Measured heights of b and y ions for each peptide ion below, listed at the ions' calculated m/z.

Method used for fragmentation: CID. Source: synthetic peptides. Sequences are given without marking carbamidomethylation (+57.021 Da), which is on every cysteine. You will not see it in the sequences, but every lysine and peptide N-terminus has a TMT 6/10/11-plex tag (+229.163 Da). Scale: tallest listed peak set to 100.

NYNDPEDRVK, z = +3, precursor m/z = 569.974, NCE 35
(962.442, 1) b6
(736.346, 36) b4
(486.787, 100) y6^2+
(376.276, 1) y1
(373.740, 10) y4^2+
(316.226, 6) y3^2+

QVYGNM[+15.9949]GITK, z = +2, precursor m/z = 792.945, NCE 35
(1227.661, 51) y9
(1209.614, 26) b9
(1128.592, 79) y8
(1108.566, 33) b8
(995.482, 10) b7
(965.529, 57) y7
(938.460, 16) b6
(908.507, 12) y6
(677.382, 24) b4
(647.429, 50) y4
(620.361, 78) b3
(614.334, 4) y9^2+
(590.407, 11) y3
(477.323, 67) y2
(457.297, 100) b2
(376.276, 52) y1
(358.229, 99) b1

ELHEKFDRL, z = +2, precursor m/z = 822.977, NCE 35
(1357.752, 85) b7
(1286.742, 18) y8
(1242.725, 4) b6
(1173.658, 25) y7
(1095.656, 8) b5
(1036.599, 13) y6
(907.556, 43) y5
(757.430, 100) b8^2+
(738.398, 36) b4
(679.379, 43) b7^2+
(643.875, 35) y8^2+
(621.866, 4) b6^2+
(609.356, 16) b3
(587.333, 11) y7^2+
(550.298, 5) y4
(548.332, 5) b5^2+
(472.297, 16) b2
(454.282, 2) y5^2+
(403.230, 2) y3
(359.213, 20) b1
(288.203, 35) y2

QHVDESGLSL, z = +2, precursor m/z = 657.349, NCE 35
(1095.563, 7) b8
(982.479, 8) b7
(925.458, 6) b6
(838.426, 9) b5
(819.409, 1) y8
(720.341, 2) y7
(709.383, 6) b4
(605.314, 2) y6
(594.356, 9) b3
(591.801, 91) b9^2+
(548.285, 93) b8^2+
(495.288, 4) b2
(491.743, 100) b7^2+
(476.271, 2) y5
(463.232, 8) b6^2+
(419.716, 7) b5^2+
(389.239, 1) y4
(358.229, 1) b1
(219.134, 3) y2

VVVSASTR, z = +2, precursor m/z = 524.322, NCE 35
(873.524, 11) b7
(772.477, 32) b6
(719.405, 100) y7
(685.445, 37) b5
(620.336, 40) y6
(614.407, 29) b4
(527.375, 26) b3
(434.236, 6) y4
(428.307, 50) b2
(363.199, 4) y3
(329.239, 58) b1
(310.672, 7) y6^2+
(276.167, 4) y2
(175.119, 19) y1